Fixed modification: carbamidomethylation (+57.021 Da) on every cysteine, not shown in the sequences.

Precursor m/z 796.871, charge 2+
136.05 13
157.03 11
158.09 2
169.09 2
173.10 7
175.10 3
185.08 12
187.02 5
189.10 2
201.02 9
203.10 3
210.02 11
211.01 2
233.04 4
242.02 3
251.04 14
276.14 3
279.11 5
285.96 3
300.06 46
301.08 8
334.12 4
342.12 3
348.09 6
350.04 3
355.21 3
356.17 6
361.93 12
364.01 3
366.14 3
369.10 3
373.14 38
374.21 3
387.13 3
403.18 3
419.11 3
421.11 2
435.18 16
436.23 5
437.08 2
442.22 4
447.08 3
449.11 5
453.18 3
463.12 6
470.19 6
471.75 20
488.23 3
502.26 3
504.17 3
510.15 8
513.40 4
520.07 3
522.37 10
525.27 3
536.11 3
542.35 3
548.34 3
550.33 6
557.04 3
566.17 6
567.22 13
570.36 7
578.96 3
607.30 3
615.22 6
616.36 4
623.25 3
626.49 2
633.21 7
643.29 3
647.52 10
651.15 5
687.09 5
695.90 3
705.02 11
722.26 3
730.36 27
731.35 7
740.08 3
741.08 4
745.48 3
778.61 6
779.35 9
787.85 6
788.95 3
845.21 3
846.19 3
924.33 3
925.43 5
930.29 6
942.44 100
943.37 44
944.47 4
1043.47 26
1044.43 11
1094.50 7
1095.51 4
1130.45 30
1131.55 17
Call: LAN[Deamidated]YSTPDYGHPTR 99%
Formula: C70H101N19O24; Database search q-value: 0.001; Protein: Aminopeptidase Y (APE3, P37302); Organism: Saccharomyces cerevisiae; Precursor neutral mass: 1591.727 Da
Marked peaks: 136.05 [immonium Y], 157.03 [a2 or y1-H2O], 175.10 [y1], 185.08 [b2], 276.14 [y2], 300.06 [b3], 356.17 [y3-NH3], 373.14 [y3], 374.21 [y3 isotope], 435.18 [a4], 463.12 [b4], 471.75 [y8++], 510.15 [y4], 522.37 [y9++], 567.22 [y5], 623.25 [a6], 633.21 [b6-H2O], 647.52 [y11++], 651.15 [b6], 705.02 [y12++], 730.36 [y6], 924.33 [y8-H2O], 942.44 [y8], 943.37 [y8 isotope], 1043.47 [y9], 1044.43 [y9 isotope], 1130.45 [y10], 1131.55 [y10 isotope]

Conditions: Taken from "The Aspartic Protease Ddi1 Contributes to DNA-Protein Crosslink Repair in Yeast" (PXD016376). Species sampled: Saccharomyces cerevisiae. Recorded for this sample: material: chromatin fraction. Enzyme: trypsin. Measured on Orbitrap Fusion (HCD). Fragment tolerance: 0.5 m/z.